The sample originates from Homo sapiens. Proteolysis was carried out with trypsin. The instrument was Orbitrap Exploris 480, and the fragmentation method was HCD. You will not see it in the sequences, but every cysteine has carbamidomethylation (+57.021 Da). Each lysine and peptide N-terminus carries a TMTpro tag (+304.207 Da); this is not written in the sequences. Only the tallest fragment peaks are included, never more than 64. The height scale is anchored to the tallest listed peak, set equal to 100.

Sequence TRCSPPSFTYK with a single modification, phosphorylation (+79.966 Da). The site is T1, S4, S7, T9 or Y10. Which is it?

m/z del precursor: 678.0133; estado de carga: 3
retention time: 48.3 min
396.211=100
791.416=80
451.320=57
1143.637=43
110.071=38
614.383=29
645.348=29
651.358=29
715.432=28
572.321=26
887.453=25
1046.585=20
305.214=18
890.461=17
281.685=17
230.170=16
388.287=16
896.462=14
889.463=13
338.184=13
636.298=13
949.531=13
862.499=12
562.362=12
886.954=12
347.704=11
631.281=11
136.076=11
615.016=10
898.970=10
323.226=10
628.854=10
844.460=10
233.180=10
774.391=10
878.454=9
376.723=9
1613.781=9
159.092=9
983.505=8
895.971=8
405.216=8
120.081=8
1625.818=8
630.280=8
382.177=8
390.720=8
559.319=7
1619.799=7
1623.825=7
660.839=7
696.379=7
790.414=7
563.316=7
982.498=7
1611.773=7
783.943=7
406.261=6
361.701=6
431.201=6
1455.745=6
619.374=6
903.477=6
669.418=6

The modified residue is S4: TRCS[+79.9663]PPSFTYK. Compatible with b2^2+ at 281.685, b1 at 406.261 and b2 at 562.362: S4. Not compatible: T1. Fits S4, not S7: y7^2+ at 572.321, y6 at 1046.585 and y7 at 1143.637. For y7^2+ at 572.321, y3 at 715.432 and y7 at 1143.637, S4 gives a match and placement on T9 gives none.

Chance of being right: 0.99
Assignments: 120.081: imm. F, 136.076: imm. Y, 281.685: b2^2+, 305.214: whole tag, 361.701: b3^2+, 396.211: b4-H3PO4^2+, 406.261: b1, 451.320: y1, 562.362: b2, 563.316: y7-H2O^2+, 572.321: y7^2+, 614.383: y2, 645.348: precursor-H3PO4^3+, 660.839: b9-H3PO4^2+, 715.432: y3, 791.416: b4-H3PO4, 862.499: y4, 949.531: y5, 1046.585: y6, 1143.637: y7